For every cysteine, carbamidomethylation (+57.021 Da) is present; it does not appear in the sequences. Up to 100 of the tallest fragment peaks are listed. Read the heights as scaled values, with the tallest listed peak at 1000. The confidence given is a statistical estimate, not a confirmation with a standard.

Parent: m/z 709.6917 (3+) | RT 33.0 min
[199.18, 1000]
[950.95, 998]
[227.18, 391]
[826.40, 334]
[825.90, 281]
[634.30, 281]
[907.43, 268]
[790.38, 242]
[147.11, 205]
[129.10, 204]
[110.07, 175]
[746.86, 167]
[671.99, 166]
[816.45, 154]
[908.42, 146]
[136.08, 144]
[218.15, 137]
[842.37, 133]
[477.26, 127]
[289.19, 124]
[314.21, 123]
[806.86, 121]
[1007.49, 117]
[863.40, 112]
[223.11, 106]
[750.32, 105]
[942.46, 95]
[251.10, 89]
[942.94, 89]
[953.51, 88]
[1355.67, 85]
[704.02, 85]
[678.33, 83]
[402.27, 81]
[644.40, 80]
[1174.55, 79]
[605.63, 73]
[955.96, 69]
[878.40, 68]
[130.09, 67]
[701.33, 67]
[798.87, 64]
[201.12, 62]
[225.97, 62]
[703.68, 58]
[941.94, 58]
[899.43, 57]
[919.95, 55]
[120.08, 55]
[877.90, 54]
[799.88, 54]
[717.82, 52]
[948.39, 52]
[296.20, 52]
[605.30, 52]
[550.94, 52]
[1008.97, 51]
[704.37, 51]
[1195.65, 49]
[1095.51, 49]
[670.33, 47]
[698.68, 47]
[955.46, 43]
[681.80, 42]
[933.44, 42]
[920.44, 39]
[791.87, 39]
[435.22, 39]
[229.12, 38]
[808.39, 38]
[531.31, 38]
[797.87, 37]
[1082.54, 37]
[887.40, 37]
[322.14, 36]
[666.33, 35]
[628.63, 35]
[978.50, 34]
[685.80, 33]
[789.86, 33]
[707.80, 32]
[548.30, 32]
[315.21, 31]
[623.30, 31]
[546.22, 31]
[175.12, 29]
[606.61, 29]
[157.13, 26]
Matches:
* LLSYASHCLEHGDLELAAK (0.99)
Molecular formula: C93H147N25O30S
Monoisotopic mass: 2126.0466 Da
Mass error: +3.1 ppm
Bond coverage: 17 of 18
From protein: MICOS complex subunit MIC60 (immt, A0A2U9C7P0)
Protein positions: 697-715
Taxon: Scophthalmus maximus
Residues whose order the peaks leave open: G12-D13
What each peak is:
m/z 110.07: immonium H
m/z 129.10: y1-H2O
m/z 130.09: y1-NH3
m/z 136.08: immonium Y
m/z 147.11: y1
m/z 199.18: a2
m/z 201.12: y2-NH3
m/z 218.15: y2
m/z 223.11: internal SY-CO
m/z 227.18: b2
m/z 229.12: internal DL
m/z 251.10: internal SY
m/z 289.19: y3
m/z 296.20: b3-H2O
m/z 314.21: b3
m/z 322.14: internal SYA
m/z 402.27: y4
m/z 435.22: internal LSYA
m/z 477.26: y9²⁺
m/z 531.31: y5
m/z 548.30: b5
m/z 634.30: y17³⁺
m/z 644.40: y6
m/z 671.99: y18³⁺
m/z 678.33: y12²⁺
m/z 703.68: p-H2O³⁺
m/z 704.02: p-NH3³⁺
m/z 746.86: y13²⁺
m/z 789.86: b14-H2O²⁺
m/z 790.38: y14²⁺
m/z 798.87: b14²⁺
m/z 816.45: y8
m/z 825.90: y15²⁺
m/z 826.40: y15²⁺ iso1
m/z 863.40: b15²⁺
m/z 907.43: y16²⁺
m/z 919.95: b16²⁺
m/z 941.94: y17-H2O²⁺
m/z 950.95: y17²⁺
m/z 953.51: y9
m/z 955.46: b17²⁺
m/z 955.96: b17²⁺ iso1
m/z 1007.49: y18²⁺
m/z 1082.54: y10
m/z 1174.55: b10
m/z 1195.65: y11
m/z 1355.67: y12

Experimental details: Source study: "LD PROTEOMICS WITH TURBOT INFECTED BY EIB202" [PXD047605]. The sample comes from Scophthalmus maximus. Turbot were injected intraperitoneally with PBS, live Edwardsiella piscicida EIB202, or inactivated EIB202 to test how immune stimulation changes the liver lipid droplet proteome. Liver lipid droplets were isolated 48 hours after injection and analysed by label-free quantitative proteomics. Recorded for this sample: material: liver lipid droplets; time: 48 hours post-injection; treatment: PBS injection (control). Proteins were cut into peptides with trypsin. Setup: Q Exactive HF, HCD.